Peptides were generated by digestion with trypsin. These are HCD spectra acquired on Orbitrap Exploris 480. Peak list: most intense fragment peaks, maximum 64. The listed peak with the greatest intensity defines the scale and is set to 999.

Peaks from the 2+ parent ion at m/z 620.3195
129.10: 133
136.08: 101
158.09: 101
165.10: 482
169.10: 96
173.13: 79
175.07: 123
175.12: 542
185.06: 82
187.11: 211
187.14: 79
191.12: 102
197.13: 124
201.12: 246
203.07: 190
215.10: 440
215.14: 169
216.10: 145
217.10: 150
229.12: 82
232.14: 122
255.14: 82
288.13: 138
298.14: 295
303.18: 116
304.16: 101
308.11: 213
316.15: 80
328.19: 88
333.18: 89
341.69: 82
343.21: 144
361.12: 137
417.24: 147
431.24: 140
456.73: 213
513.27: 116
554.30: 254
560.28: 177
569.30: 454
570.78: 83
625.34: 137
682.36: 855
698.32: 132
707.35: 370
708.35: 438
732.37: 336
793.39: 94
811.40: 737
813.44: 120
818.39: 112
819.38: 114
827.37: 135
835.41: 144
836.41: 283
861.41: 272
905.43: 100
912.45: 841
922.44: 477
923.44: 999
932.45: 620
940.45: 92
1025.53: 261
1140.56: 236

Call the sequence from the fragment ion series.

The precursor has m/z 620.3195 and charge 2+, which gives a neutral mass of 1238.624 Da.

From the C-terminus, the y series, with water plus one proton (19.018) as its origin:
y1 175.12: +156.10 = R
y2 304.16: +129.04 = E
y3 417.24: +113.08 = L/I
y4 554.30: +137.06 = H
y5 625.34: +71.04 = A
y6 682.36: +57.02 = G
y7 811.40: +129.04 = E
y8 912.45: +101.05 = T
y9 1025.53: +113.08 = L/I
y10 1140.56: +115.03 = D
Interval from the last y ion to the full peptide (MH+): 99.07 = V

For the b series, read from the N-terminus and start from a proton (1.007):
b2 215.10: +214.09 = a gap consistent with D + V
b3 328.19: +113.09 = L/I

The match is VDLTEGAHIER (calculated mass 1238.626 Da). Caveat: nothing in these steps tells L from I.

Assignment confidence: 99%
Fragment assignments: {"y1-NH3": 158.09, "y1": 175.12, "a2": 187.11, "b2": 215.10, "y2": 304.16, "b3": 328.19, "y6-NH3++": 333.18, "y6++": 341.69, "y3": 417.24, "y8++": 456.73, "y9++": 513.27, "y4": 554.30, "y10++": 570.78, "y5": 625.34, "y6": 682.36, "y7-H2O": 793.39, "y7": 811.40, "y8": 912.45, "y9": 1025.53, "y10": 1140.56}